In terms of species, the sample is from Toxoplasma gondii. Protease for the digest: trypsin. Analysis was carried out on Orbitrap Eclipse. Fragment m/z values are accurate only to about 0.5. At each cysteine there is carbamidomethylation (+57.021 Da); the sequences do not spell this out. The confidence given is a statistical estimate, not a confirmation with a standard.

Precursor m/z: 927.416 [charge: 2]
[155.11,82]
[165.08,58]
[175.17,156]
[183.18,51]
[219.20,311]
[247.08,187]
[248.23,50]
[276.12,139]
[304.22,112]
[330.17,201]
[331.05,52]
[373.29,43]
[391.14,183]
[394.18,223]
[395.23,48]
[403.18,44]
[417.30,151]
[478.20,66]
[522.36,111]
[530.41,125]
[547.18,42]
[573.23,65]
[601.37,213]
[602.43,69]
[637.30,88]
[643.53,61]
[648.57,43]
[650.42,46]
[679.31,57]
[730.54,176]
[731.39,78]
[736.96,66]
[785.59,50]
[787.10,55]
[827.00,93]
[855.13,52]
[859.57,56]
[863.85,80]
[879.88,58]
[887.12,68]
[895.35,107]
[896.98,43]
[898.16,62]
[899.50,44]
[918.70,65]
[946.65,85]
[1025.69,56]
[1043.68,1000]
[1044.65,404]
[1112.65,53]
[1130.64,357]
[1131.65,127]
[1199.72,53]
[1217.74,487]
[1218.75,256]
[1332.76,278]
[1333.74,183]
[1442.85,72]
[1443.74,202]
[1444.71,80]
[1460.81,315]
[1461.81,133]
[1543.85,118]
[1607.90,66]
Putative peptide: M[Oxidation]VM[Oxidation]QDSSPSEEALLER
ID confidence: 99%
Modifications: oxidation on M1 and oxidation on M3
Molecular formula: C74H124N20O31S2
Calculated monoisotopic mass: 1852.8183 Da
Explained intensity: 75%
Bonds covered: 14 of 15
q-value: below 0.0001
Source protein: B-box zinc finger domain-containing protein (TGME49_242320, A0A125YZK2)
Residues: 338-353
Taxon: Toxoplasma gondii
Assignments: 175.17: y1, 304.22: y2, 417.30: y3, 530.41: y4, 601.37: y5, 730.54: y6, 859.57: y7, 946.65: y8, 1043.68: y9, 1130.64: y10, 1217.74: y11, 1332.76: y12, 1460.81: y13, 1607.90: y14, 247.08: b2, 394.18: b3, 522.36: b4, 637.30: b5, 1025.69: y9-H2O, 1112.65: y10-H2O, 1199.72: y11-H2O, 1442.85: y13-H2O, 1443.74: y13-NH3, 219.20: a2, 918.70: p-H2O 2+, 395.23: b3 M+1, 602.43: y5 M+1, 731.39: y6 M+1, 1044.65: y9 M+1, 1131.65: y10 M+1, 1218.75: y11 M+1, 1333.74: y12 M+1, 1444.71: y13-NH3 M+1, 1461.81: y13 M+1